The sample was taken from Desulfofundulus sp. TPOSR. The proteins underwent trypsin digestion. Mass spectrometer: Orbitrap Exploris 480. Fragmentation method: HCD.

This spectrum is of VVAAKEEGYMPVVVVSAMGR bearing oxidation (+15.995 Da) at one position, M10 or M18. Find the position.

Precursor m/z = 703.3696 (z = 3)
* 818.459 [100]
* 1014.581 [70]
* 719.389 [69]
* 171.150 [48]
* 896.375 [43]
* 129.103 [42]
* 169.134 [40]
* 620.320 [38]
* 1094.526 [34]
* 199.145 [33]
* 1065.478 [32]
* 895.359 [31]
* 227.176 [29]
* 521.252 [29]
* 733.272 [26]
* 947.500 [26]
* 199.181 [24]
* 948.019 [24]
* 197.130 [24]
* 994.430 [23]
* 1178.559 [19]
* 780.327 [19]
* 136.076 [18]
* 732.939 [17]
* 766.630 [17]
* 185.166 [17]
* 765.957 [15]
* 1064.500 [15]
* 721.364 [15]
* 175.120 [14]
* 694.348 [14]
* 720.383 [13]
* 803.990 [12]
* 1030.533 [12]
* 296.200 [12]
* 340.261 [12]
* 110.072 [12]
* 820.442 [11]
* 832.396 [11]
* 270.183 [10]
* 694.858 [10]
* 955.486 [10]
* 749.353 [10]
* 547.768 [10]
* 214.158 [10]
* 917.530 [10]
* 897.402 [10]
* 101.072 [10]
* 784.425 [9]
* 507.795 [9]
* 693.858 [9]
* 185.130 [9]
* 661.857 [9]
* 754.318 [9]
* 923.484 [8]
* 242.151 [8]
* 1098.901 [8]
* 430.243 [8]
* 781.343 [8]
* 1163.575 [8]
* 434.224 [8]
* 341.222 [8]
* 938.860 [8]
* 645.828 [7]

The ion evidence from y7 at 719.389, y8 at 818.459 and y10 at 1014.581 matches a modified M10 and not a modification on M18. The modification sits at M10, so the peptide is VVAAKEEGYM(+15.99)PVVVVSAMGR.

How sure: very strong
Fragment matches:
136.076 → imm Y
169.134 → internal-PV-CO
171.150 → a2
175.120 → y1
197.130 → internal-PV
199.145 → b2
242.151 → internal-VAA
270.183 → b3
296.200 → internal-PVV
341.222 → b4
434.224 → y4
507.795 → y10 2+
521.252 → y5
547.768 → b10 2+
620.320 → y6
645.828 → b12 2+
719.389 → y7
784.425 → b8
818.459 → y8
917.530 → y9
923.484 → y18-CH4SO 2+
947.500 → b9
955.486 → y18 2+
1014.581 → y10
1030.533 → b10-CH4SO
1094.526 → b10